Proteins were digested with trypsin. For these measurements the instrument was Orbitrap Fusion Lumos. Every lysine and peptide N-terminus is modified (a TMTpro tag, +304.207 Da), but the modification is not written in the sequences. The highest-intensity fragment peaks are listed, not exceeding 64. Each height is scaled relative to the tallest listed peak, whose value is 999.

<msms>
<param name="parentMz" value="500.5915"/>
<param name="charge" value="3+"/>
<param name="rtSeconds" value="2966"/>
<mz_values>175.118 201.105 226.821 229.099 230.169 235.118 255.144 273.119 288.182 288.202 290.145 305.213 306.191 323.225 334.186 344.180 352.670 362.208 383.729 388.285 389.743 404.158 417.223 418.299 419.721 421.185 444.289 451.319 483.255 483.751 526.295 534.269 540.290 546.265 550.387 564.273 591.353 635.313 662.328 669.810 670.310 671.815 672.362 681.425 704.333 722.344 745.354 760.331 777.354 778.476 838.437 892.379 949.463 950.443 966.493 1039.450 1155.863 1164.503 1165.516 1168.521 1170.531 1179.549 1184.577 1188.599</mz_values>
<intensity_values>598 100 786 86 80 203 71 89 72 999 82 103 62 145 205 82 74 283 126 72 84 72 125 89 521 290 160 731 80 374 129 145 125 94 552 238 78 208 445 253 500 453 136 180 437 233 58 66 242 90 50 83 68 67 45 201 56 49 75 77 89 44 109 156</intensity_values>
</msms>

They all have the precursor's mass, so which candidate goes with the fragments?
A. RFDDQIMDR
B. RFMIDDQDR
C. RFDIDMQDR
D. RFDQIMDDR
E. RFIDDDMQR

A, namely RFDDQIMDR.

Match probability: 0.99
Peak annotations: 175.118 (y1), 290.145 (y2), 421.185 (y3), 534.269 (y4), 662.328 (y5), 777.354 (y6), 892.379 (y7), 1039.450 (y8), 362.208 (b3^2), 838.437 (b4), 419.721 (b4^2), 966.493 (b5), 483.751 (b5^2), 540.290 (b6^2), 273.119 (y2-NH3), 404.158 (y3-NH3), 760.331 (y6-NH3), 591.353 (b2-NH3), 949.463 (b5-NH3), 305.213 (whole tag)